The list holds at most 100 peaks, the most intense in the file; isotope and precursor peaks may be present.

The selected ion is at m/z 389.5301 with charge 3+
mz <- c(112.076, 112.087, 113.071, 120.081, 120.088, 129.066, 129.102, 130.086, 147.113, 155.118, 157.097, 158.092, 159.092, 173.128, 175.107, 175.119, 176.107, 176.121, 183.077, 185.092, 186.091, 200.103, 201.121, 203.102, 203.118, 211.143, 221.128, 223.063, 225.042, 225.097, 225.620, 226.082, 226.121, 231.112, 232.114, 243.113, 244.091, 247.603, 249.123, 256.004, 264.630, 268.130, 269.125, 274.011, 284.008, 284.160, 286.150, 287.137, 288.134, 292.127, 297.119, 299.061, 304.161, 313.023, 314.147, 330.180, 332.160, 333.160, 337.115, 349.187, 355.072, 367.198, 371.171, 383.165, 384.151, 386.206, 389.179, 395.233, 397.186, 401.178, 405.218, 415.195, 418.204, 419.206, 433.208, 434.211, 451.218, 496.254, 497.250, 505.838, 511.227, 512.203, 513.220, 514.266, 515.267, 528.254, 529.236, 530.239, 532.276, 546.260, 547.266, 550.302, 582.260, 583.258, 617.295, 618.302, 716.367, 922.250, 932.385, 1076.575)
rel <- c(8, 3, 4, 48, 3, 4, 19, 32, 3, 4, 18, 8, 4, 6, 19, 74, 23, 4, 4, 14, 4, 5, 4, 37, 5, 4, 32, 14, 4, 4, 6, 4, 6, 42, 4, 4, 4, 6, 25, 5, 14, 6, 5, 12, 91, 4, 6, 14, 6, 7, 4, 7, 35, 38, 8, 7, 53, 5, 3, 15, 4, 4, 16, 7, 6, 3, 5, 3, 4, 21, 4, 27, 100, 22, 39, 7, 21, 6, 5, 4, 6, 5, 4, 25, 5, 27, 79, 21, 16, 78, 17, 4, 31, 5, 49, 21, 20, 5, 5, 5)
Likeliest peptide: TTFTVAQNER (confidence 0.99)
PTMs: none
Chemical formula: C49H79N15O18
Precursor error: -3.7 ppm
Intensity explained: 63%
Cleavages seen: 7 of 9
Ions assigned: 112.09 is immonium R-NH3, 120.08 is immonium F, 158.09 is y1-NH3, 173.13 is int TV-CO, 175.11 is a2, 175.12 is y1, 176.12 is y1 isotope, 185.09 is b2-H2O, 200.10 is int AQ, 201.12 is int TV, 203.10 is b2, 221.13 is int TF-CO, 226.08 is int NE-H2O, 231.11 is int TF-H2O, 232.11 is int TF-H2O isotope, 244.09 is int NE, 249.12 is int TF, 264.63 is y4-H2O 2+, 286.15 is y2-H2O, 287.14 is y2-NH3, 304.16 is y2, 314.15 is int AQN, 332.16 is b3-H2O, 333.16 is b3-H2O isotope, 401.18 is y3-NH3, 418.20 is y3, 419.21 is y3 isotope, 433.21 is b4-H2O, 434.21 is b4-H2O isotope, 451.22 is b4, 528.25 is y4-H2O, 529.24 is y4-NH3, 530.24 is y4-NH3 isotope, 532.28 is b5-H2O, 546.26 is y4, 547.27 is y4 isotope, 617.30 is y5, 618.30 is y5 isotope, 716.37 is y6

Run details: The sample comes from Homo sapiens. Protease: trypsin. Acquired with HCD fragmentation.